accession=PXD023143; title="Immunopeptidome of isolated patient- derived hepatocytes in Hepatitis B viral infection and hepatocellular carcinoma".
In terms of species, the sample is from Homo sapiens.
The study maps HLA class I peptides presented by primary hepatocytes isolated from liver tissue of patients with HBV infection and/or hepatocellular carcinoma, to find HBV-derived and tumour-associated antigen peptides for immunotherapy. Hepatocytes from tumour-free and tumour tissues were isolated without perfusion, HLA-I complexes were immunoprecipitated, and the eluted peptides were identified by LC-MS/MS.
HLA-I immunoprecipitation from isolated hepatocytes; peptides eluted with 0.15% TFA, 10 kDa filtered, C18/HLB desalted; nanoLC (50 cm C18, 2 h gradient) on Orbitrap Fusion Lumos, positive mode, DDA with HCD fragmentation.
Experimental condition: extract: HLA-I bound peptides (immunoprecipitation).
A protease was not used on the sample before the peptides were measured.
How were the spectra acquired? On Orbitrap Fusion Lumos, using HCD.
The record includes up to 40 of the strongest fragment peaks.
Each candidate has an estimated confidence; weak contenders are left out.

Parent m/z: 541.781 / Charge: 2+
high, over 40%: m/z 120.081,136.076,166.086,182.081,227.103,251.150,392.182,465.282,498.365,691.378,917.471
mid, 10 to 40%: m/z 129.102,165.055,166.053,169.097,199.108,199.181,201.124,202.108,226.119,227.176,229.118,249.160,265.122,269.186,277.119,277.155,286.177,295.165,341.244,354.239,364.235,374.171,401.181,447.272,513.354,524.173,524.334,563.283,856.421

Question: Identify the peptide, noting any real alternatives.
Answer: IHITPEPEF
Conf.: almost certain, 99%

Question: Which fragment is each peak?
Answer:
- b6, 691.378
- y1, 166.086
- F immonium, 120.081
- b2, 251.150
- b4, 465.282
- y3, 392.182
- b8, 917.471
- b3, 364.235
- b4-H2O, 447.272
- y3-H2O, 374.171
- y2-H2O, 277.119

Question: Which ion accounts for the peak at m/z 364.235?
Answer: Peak m/z 364.235 -> b3: the first 3 residues (IHI), charge 1+.